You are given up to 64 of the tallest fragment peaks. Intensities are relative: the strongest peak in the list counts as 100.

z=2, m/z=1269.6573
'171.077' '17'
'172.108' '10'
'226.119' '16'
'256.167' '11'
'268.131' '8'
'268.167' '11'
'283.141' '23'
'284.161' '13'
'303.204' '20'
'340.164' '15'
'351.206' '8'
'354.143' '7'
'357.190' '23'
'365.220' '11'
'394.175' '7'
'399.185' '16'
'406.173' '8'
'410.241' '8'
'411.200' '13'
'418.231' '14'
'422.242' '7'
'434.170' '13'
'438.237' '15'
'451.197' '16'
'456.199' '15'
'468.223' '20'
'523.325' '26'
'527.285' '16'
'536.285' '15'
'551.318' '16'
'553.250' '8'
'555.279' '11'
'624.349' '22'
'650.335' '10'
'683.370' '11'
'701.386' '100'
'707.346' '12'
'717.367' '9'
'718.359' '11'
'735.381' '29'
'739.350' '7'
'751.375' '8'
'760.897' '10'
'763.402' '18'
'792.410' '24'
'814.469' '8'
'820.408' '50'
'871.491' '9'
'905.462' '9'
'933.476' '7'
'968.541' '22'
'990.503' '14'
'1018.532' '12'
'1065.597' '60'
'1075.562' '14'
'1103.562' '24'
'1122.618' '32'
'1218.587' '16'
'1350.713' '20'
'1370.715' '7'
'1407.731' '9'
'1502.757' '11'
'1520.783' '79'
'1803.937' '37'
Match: GPQGQPGLP[Oxidation]GLP[Oxidation]GPMGPPGLP[Oxidation]GIDGVK
Assignment confidence: favoured
Next best: n/a
Fragment matches: {"303.204": "y3 +GVK", "418.231": "y4 +D", "701.386": "y7 +P[Oxidation]GI", "814.469": "y8 +L", "871.491": "y9 +G", "968.541": "y10 +P", "1065.597": "y11 +P", "1122.618": "y12 +G", "1350.713": "y14 +PM", "1407.731": "y15 +G", "1520.783": "y16 +P[Oxidation]", "760.897": "y16^2", "1803.937": "y19 +P[Oxidation]GL", "283.141": "b3 +GPQ", "340.164": "b4 +G", "468.223": "b5 +Q", "735.381": "b8 +PGL", "1018.532": "b11 +P[Oxidation]GL", "683.370": "y7-H2O", "451.197": "b5-NH3", "717.367": "b8-H2O", "718.359": "b8-NH3", "171.077": "int P[Oxidation]G", "226.119": "int PQ", "268.131": "int P[Oxidation]GP", "268.167": "int PGL", "284.161": "int GLP[Oxidation]", "365.220": "int PPGL", "411.200": "int PQGQ", "438.237": "int PGLP[Oxidation]G", "551.318": "int PGLP[Oxidation]GL", "553.250": "int P[Oxidation]GPMGP", "555.279": "int P[Oxidation]GIDGV"}

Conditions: The analysed material came from Homo sapiens. The sample: material: decellularized lung tissue. The proteins underwent trypsin digestion. Mass spectrometer Orbitrap Fusion Lumos, fragmentation HCD.